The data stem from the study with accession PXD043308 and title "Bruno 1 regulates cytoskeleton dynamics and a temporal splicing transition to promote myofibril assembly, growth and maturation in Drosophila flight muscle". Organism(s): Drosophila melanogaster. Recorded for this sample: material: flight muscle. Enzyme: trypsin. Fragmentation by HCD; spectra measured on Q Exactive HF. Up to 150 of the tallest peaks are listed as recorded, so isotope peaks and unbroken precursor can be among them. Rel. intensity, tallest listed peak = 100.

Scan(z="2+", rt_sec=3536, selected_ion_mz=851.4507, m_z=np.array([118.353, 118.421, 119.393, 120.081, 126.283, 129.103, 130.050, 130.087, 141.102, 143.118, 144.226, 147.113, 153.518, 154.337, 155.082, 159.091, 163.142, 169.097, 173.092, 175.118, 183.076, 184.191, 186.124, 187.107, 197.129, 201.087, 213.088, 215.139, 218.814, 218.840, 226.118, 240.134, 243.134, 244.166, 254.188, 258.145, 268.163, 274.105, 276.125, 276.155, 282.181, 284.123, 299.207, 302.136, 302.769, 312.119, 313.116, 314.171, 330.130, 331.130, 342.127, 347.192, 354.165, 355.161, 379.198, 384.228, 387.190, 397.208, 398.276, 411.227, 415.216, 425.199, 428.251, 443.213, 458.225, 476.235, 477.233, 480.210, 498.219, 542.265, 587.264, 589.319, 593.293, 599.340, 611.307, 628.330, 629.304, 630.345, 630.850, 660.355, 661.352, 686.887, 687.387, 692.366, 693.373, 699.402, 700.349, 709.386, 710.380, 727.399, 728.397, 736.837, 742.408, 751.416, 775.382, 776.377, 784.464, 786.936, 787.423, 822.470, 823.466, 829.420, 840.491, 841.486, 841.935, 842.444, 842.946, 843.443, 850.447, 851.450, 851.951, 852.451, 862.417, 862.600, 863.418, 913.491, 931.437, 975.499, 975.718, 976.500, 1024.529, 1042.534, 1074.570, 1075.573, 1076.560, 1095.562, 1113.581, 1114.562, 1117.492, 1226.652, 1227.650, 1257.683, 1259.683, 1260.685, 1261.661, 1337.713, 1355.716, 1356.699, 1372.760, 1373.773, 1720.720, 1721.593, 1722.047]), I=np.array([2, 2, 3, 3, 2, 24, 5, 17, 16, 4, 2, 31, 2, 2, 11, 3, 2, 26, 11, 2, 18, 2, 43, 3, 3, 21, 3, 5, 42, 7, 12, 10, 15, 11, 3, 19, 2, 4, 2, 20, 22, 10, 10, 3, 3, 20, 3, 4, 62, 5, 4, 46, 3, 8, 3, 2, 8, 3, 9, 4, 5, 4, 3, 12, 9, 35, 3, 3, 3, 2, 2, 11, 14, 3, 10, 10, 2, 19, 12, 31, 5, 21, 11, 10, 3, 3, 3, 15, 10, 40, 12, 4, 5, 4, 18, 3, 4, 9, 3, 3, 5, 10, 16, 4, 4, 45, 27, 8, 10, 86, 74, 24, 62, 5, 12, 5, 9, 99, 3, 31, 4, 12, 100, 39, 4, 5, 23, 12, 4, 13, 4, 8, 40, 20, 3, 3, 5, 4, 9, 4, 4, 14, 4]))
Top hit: EAELK[+57.0215]VLSDAIEAEK
Probability: 90%
Molecular formula: C73H124N18O28
Cleavages seen: 14 of 14
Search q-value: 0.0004
Source protein: ATP synthase subunit b, mitochondrial (ATPsynB, Q94516)
Organism: Drosophila melanogaster
Residues the ladder does not order: none
Peak labels:
| m/z | ion |
|---|---|
| 1074.570 | y10 |
| 975.499 | y9 |
| 851.450 | parent^2 |
| 851.951 | parent^2+i |
| 330.130 | b3 |
| 862.417 | y8 |
| 347.192 | y3 |
| 842.444 | parent-H2O^2 |
| 727.399 | b6 |
| 1259.683 | y11 |
| 1075.573 | y10+i |
| 476.235 | y4 |
| 976.500 | y9+i |
| 660.355 | y6 |
| 147.113 | y1 |
| 842.946 | parent-H2O^2+i |
| 129.103 | y1-H2O |
| 852.451 | parent^2+2i |
| 1113.581 | b10 |
| 686.887 | y12^2 |
| 201.087 | b2 |
| 1260.685 | y11+i |
| 276.155 | y2 |
| 312.119 | b3-H2O |
| 258.145 | y2-H2O |
| 630.345 | y11^2 |
| 183.076 | b2-H2O |
| 775.382 | y7 |
| 130.087 | y1-NH3 |
| 840.491 | b7 |
| 709.386 | b6-H2O |
| 243.134 | int. EL |
| 1226.652 | b11 |
| 863.418 | y8+i |
| 1042.534 | b9 |
| 728.397 | b6+i |
| 443.213 | b4 |
| 630.850 | y11^2+i |
| 173.092 | a2 |
| 687.387 | y12^2+i |
| 589.319 | y5 |
| 299.207 | int. LK[+57.0215] |
| 611.307 | b5-NH3 |
| 710.380 | b6-NH3 |
| 628.330 | b5 |
| 458.225 | y4-H2O |
| 1372.760 | y12 |
| 398.276 | int. LK[+57.0215]V |
| 786.936 | y14^2 |
| 387.190 | int. LSDA |
| 843.443 | parent-H2O^2+2i |
| 742.408 | y13-H2O^2 |
| 823.466 | b7-NH3 |
| 1355.716 | b12 |
| 1095.562 | b10-H2O |
| 415.216 | a4 |
| 331.130 | b3+i |
| 215.139 | int. EL-CO |
| 751.416 | y13^2 |
| 1373.773 | y12+i |
| 1024.529 | b9-H2O |
| 1227.650 | b11+i |
| 314.171 | int. AEL |
| 274.105 | int. SDA |
| 425.199 | b4-H2O |
| 302.136 | a3 |
| 822.470 | b7-H2O |
| 699.402 | a6 |
| 428.251 | int. ELK[+57.0215] |